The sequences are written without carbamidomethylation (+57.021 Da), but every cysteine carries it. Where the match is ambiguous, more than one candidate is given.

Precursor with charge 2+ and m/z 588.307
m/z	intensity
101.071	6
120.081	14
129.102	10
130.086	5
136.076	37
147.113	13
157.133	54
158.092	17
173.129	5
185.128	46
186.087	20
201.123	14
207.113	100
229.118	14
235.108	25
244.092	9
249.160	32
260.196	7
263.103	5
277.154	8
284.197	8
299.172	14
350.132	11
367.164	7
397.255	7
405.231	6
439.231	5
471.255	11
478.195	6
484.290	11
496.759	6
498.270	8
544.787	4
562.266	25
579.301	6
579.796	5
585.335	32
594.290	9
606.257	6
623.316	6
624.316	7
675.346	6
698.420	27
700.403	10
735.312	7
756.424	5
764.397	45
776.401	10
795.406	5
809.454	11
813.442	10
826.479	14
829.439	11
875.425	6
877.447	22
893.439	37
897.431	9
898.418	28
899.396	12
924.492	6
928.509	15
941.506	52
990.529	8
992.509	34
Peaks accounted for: 147.113 = y(1) +K | 260.196 = y(2) +L | 397.255 = y(3) +H | 484.290 = y(4) +S | 585.335 = y(5) +T | 698.420 = y(6) +L | 826.479 = y(7) +Q | 941.506 = y(8) +D | 471.255 = y(8)^2+ | 544.787 = y(9)^2+ +F | 235.108 = b(2) +SF | 350.132 = b(3) +D | 478.195 = b(4) +Q | 129.102 = y(1)-H2O | 130.086 = y(1)-NH3 | 809.454 = y(7)-NH3 | 405.231 = y(7)-NH3^2+ | 899.396 = b(8)-NH3 | 207.113 = a(2) | 579.301 = prec-H2O^2+ | 579.796 = prec-NH3^2+ | 244.092 = DQ internal | 263.103 = FD internal | 439.231 = LTSH internal | 101.071 = immonium Q | 120.081 = immonium F
Proposed sequence: SFDQLTSHLK [99%]
Mods: none
Elemental formula: C52H82N14O17
Calculated mass: 1174.5982 Da
Explained intensity: 40%
Bonds covered: 9 of 9
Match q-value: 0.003
Observed mass: 1174.599 Da
Order not shown by the fragments: none
Likely interfering peptide: AIVEGINM[Oxidation]VSK, 2+, precursor 588.82. Ions: 185.128 = b(2) | 284.197 = b(3) | 594.290 = y(5) | 764.397 = y(7) | 893.439 = y(8) | 992.509 = y(9)

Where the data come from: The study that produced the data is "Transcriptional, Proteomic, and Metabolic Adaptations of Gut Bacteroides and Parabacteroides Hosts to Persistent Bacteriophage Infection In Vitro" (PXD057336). Cleavage enzyme: trypsin. Which instrument and fragmentation? Orbitrap Exploris 480 and HCD.